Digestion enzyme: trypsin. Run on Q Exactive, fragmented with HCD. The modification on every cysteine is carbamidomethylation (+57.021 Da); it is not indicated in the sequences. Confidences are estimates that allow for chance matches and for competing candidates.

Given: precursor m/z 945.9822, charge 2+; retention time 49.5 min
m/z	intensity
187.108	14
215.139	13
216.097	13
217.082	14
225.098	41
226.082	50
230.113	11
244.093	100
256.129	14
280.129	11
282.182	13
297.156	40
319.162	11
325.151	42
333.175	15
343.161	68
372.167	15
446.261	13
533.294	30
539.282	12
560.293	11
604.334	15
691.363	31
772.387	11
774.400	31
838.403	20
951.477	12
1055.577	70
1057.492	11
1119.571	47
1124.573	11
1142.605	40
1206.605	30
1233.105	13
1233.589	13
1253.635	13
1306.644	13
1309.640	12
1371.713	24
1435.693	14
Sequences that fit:
  ENVLTQSPAIM(ox)SASLGEK: 99%
Modified residues: oxidation on M11; Monoisotopic mass: 1889.9404 Da; Cleavages seen: 12 of 17; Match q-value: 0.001; Order not shown by the fragments: E1-N2, T5-Q6, P8-A9, G16-K18
Ions assigned:
215.139	int LT
216.097	a2
226.082	b2-H2O
230.113	int TQ
244.093	b2
256.129	int SPA
282.182	int PAI
325.151	b3-H2O
333.175	y3
343.161	b3
446.261	y4
533.294	y5
539.282	b5-H2O
560.293	y11 2+
604.334	y6
691.363	y7
772.387	b7
774.400	y8-CH4SO
838.403	y8
951.477	y9
1055.577	y11-CH4SO
1119.571	y11
1142.605	y12-CH4SO
1206.605	y12
1371.713	y14-CH4SO
1435.693	y14